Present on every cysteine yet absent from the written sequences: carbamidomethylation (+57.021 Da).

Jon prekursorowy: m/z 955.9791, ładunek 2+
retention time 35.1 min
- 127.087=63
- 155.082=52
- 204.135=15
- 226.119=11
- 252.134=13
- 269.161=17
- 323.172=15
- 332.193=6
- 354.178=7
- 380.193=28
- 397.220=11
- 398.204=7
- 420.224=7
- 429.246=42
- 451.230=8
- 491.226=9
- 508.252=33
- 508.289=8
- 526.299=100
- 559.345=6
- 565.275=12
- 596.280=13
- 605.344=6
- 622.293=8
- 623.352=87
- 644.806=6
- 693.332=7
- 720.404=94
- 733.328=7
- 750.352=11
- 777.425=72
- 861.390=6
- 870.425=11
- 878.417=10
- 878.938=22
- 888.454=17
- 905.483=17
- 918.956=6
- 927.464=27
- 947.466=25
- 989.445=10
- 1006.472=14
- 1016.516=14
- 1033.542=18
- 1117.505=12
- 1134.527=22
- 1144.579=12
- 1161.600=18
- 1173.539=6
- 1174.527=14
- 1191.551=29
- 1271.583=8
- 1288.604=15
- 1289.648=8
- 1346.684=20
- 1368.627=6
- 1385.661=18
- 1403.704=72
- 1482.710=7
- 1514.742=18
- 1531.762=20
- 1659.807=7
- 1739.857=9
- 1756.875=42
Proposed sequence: GPPQQGGQQQQGPPPPQGK, probability 99%
Chemical formula: C81H127N27O27 | Intensity explained: 94% | Cleavages seen: 17 of 18 | Source protein: Salivary acidic proline-rich phosphoprotein 1/2 (PRH1, P02810) | Species: Homo sapiens | Observed mass: 1909.944 Da
Peaks accounted for:
204.14 y2
332.19 y3
429.25 y4
526.30 y5
623.35 y6
720.40 y7
777.43 y8
905.48 y9
1033.54 y10
1161.60 y11
1346.68 y13
1403.70 y14
1531.76 y15
1659.81 y16
1756.88 y17
878.94 y17^2
927.46 y18^2
155.08 b2
252.13 b3
380.19 b4
508.25 b5
565.28 b6
622.29 b7
750.35 b8
878.42 b9
1006.47 b10
1134.53 b11
1191.55 b12
1288.60 b13
1385.66 b14
1482.71 b15
888.45 y9-17
1016.52 y10-17
1144.58 y11-17
1514.74 y15-17
1739.86 y17-17
870.43 y17-17^2
918.96 y18-17^2
491.23 b5-17
733.33 b8-17
861.39 b9-17
989.45 b10-17
1117.51 b11-17
1173.54 b12-18
1174.53 b12-17
1271.58 b13-17
1368.63 b14-17
127.09 a2
947.47 precursor-17^2
226.12 internal PQ
323.17 internal PPQ
354.18 internal PQQ
420.22 internal PPPQ
451.23 internal PPQQ
596.28 internal PQQGGQ

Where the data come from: Species of origin: Homo sapiens. Experimental condition: material: stimulated saliva; extract: LysC and trypsin digest; method: nano-LC C18 reversed phase, Q Exactive HF, top12 DDA HCD. Fragmentation was done with HCD.